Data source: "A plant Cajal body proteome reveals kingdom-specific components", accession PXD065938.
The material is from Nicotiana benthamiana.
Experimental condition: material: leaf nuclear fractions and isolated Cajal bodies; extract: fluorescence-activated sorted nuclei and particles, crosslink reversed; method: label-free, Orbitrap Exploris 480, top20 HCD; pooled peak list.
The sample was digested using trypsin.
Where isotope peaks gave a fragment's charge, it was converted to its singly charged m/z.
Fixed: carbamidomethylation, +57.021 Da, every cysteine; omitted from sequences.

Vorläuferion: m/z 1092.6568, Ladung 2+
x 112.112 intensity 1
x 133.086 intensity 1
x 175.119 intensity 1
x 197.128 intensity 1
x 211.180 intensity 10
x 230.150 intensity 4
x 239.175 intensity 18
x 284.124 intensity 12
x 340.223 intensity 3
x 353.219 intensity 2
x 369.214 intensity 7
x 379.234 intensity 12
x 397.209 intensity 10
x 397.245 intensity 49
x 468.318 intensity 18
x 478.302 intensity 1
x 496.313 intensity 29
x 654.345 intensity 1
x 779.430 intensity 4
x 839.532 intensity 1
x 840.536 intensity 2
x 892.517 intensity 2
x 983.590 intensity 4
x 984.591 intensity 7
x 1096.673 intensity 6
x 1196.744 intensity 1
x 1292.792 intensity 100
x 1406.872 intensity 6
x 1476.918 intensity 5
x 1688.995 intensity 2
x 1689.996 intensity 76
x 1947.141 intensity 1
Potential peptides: {"[Delta:H(2)C(2)]-IVTGVPDAIPVIGSPLVELLR": "90%"}
Modified residues: an acetaldehyde adduct on the N-terminus; Calculated mass: 2183.2929 Da; Bonds covered: 11 of 20; Order not shown by the fragments: I1-V2, P6-D7, P10-V11, G13-S14, P15-L20
Annotation:
1292.792  y12
397.245  b4
496.313  b5
468.318  a5
239.175  b2
284.124  int(PDA)
379.234  b4-H2O
397.209  int(PDAI)
211.180  a2
1096.673  y10
1476.918  y14
983.590  y9
779.430  b8
340.223  b3
892.517  b9
1688.995  y16
175.119  y1
839.532  y7
197.128  int(VP)
478.302  b5-H2O
112.112  a1